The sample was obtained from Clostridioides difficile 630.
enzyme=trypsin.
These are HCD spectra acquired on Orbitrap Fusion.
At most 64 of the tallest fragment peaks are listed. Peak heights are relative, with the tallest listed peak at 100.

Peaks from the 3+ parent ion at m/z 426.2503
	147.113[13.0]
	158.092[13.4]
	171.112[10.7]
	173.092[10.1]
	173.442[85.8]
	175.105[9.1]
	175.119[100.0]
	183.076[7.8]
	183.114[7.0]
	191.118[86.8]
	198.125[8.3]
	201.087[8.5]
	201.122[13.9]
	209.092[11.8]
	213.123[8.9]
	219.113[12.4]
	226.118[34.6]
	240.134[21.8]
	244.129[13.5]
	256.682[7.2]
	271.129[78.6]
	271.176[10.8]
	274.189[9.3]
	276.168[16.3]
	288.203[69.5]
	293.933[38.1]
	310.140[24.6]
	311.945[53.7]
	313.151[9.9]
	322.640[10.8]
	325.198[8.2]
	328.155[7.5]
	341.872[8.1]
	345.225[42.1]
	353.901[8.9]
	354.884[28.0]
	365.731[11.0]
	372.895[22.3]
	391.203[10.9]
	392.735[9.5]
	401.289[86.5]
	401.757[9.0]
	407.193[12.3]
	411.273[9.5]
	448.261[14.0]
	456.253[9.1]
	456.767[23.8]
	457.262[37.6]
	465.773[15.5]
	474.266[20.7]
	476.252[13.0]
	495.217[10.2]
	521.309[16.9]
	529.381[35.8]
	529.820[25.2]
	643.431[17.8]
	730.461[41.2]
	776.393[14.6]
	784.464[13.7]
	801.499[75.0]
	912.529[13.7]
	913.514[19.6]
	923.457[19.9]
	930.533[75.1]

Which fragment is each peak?
175.119 y1, 191.118 a2, 401.289 y3, 930.533 y8, 801.499 y7, 288.203 y2, 730.461 y6, 457.262 y8-NH3^2, 529.381 y4, 529.820 y9^2, 456.767 y8-H2O^2, 913.514 y8-NH3, 643.431 y5, 521.309 y9-NH3^2, 465.773 y8^2, 784.464 y7-NH3, 912.529 y8-H2O, 158.092 y1-NH3, 476.252 b4, 219.113 b2, 365.731 y6^2, 271.176 y2-NH3, 173.092 internal EA-CO, 392.735 y7-NH3^2, 201.087 internal EA, 183.076 internal EA-H2O, 256.682 y4-NH3^2

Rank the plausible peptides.
AFKEASNKLLR (99%)

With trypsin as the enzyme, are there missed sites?
The enzyme failed to cut after K3 and K8, giving a count of 2.